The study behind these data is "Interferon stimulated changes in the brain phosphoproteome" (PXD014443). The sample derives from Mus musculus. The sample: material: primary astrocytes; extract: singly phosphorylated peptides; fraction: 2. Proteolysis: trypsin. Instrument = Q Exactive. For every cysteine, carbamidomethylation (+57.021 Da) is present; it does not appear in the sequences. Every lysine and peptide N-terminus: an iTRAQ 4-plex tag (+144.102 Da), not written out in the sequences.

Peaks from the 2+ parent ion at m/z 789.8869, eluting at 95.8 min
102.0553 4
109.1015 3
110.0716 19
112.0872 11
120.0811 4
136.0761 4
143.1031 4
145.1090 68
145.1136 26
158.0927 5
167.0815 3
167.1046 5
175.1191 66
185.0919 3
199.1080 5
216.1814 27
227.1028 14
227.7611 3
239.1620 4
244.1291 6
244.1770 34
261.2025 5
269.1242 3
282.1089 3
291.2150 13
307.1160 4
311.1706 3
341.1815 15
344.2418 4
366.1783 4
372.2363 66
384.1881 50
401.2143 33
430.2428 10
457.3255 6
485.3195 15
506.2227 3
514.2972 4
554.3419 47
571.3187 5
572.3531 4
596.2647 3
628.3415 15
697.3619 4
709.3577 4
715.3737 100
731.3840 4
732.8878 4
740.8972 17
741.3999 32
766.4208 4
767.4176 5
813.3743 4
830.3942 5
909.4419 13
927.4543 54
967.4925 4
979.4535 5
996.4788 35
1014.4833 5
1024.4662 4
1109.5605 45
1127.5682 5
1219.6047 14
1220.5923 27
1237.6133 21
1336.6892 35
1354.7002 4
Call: VQIS[Phospho]PDSGGLPER
Confidence: 99%
PTMs: phosphorylation on S4
Theoretical neutral mass: 1577.7572 Da
Explained intensity: 72%
Backbone bonds with an ion: 11 of 12
Source protein: Far upstream element-binding protein 2 (Khsrp, Q3U0V1)
Organism: Mus musculus
Neutral mass: 1577.759 Da
Order not fixed by the main ion series: P11-E12
Interpreted peaks:
- immonium E, 102.0553
- immonium R-NH3, 112.0872
- intact tag, 145.1090
- y1-NH3, 158.0927
- y1, 175.1191
- PE-CO internal, 199.1080
- a1, 216.1814
- PE internal, 227.1028
- b1, 244.1770
- a2, 344.2418
- b2, 372.2363
- y3-NH3, 384.1881
- y3, 401.2143
- a3, 457.3255
- b3, 485.3195
- y4, 514.2972
- b4-H3PO4, 554.3419
- y5, 571.3187
- y6, 628.3415
- y7-H2O, 697.3619
- y7, 715.3737
- p-H3PO4 2+, 740.8972
- b6-H3PO4, 766.4208
- y8-NH3, 813.3743
- y8, 830.3942
- y9-H2O, 909.4419
- y9, 927.4543
- b9-H3PO4, 967.4925
- y10-H3PO4, 996.4788
- y11-H3PO4, 1109.5605
- y12-H3PO4, 1237.6133